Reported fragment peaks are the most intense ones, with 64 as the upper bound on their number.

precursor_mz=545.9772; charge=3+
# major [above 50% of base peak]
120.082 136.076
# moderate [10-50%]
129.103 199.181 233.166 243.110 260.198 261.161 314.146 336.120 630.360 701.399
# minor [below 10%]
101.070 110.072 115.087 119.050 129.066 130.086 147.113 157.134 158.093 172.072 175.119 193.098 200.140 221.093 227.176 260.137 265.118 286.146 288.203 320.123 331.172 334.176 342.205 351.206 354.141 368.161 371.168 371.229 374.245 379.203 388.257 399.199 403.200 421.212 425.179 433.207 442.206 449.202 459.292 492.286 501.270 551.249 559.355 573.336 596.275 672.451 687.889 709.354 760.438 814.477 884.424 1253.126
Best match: FLLLDGYLAGNAQIK
Conf.: 0.99
Mass error: +4.0 ppm
Share of listed intensity explained: 79%
Observed mass: 1634.910 Da
Order not fixed by the main ion series: F1-L2, L4-Y7
Peak assignments: imm(Y) (136.076), imm(F) (120.082), y6 (630.360), y7 (701.399), a2 (233.166), b2 (261.161), int. AGN (243.110), y1-H2O (129.103), int. DGY (336.120), int. NAQ (314.146), int. LL-CO (199.181), y2 (260.198), y1 (147.113), imm(Q) (101.070), y3-NH3 (371.229), int. GN (172.072), y1-NH3 (130.086), y4 (459.292), b3 (374.245), int. AG (129.066), y5 (573.336), int. GNAQ (371.168), y7^2 (351.206), int. GY-CO (193.098), int. LL (227.176), int. LLD (342.205), int. GYL (334.176), y8 (814.477), int. LDGY (449.202), y3 (388.257), int. GY (221.093)

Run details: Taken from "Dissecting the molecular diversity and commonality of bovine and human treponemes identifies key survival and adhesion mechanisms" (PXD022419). The sample: organism: Treponema sp. T19; material: cell pellet. Proteolysis: trypsin. The data come from Q Exactive.